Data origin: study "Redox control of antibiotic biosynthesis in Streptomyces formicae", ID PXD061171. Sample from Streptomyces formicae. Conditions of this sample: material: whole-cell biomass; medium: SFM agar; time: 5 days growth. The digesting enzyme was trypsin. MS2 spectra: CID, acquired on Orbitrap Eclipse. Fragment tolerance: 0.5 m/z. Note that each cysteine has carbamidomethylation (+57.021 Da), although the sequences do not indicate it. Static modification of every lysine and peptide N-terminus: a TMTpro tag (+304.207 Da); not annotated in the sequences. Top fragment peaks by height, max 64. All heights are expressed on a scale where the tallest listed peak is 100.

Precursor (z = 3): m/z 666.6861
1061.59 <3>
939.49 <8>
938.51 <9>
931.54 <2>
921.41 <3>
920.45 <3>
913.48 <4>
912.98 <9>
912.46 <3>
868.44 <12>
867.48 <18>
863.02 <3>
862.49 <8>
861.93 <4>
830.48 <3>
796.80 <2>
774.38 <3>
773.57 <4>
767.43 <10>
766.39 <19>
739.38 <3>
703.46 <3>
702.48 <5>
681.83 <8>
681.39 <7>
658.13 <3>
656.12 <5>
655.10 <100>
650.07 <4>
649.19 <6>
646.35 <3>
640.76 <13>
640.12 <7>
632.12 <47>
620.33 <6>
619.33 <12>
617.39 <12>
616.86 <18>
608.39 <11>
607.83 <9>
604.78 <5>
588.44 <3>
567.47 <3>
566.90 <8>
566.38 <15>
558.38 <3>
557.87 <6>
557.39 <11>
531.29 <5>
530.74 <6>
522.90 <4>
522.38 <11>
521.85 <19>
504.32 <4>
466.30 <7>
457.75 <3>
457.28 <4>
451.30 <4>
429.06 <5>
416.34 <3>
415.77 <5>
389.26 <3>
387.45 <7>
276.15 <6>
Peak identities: 276.15 y2 | 389.26 y3 | 504.32 y4 | 619.33 y5 | 766.39 y6 | 867.48 y7 | 938.51 y8 | 588.44 b3 | 702.48 b4 | 773.57 b5 | 830.48 b6 | 931.54 b7 | 566.38 b9²⁺ | 616.86 b10²⁺ | 521.85 b8-H2O²⁺ | 557.39 b9-H2O²⁺ | 607.83 b10-H2O²⁺ | 620.33 y5 13C | 767.43 y6 13C | 868.44 y7 13C
Best match: IGLNAGTEATFDDITR
Confidence in the match: almost certain, 99%
PTMs: only the fixed ones
Chemical formula: C80[13C]7H141N21[15N]2O30
Calculated mass: 1997.0390 Da
Precursor mass error: -1.3 ppm
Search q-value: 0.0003
From protein: Radical SAM domain protein (KY5_6968c, A0A291QKE9)
Residues: 166-181
Organism: Streptomyces formicae
Measured neutral mass: 1997.036 Da
Order not fixed by the main ion series: I1-L3, T15-R16